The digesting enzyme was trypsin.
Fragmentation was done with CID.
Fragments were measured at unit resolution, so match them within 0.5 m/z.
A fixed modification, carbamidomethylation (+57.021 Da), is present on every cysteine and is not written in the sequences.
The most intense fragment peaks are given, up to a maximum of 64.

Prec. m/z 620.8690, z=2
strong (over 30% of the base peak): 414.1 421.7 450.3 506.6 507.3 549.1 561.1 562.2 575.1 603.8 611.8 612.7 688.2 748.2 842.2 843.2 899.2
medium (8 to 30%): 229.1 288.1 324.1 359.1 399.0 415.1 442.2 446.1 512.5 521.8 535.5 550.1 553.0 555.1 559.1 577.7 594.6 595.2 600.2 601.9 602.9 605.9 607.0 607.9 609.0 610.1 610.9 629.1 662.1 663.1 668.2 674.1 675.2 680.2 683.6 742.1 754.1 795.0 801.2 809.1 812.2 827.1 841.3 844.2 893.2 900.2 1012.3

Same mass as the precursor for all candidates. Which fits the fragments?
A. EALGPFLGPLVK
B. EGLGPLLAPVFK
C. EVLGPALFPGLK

C, i.e. EVLGPALFPGLK. b and y ions that find a matching peak: 1 for A, 3 for B and 13 for C.

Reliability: 99%
Explained peaks: b3-H2O (324.1); b4 (399.0); y4 (414.1); y4 13C (415.1); y8++ (421.7); y9++ (450.3); y10++ (506.6); b6-H2O (549.1); b6-H2O 13C (550.1); y5 (561.1); y5 13C (562.2); precursor-H2O++ (611.8); b7-H2O (662.1); y6 (674.1); y6 13C (675.2); b7 (680.2); b8 (827.1); y8 (842.2); y8 13C (843.2); y9 (899.2); y10 (1012.3)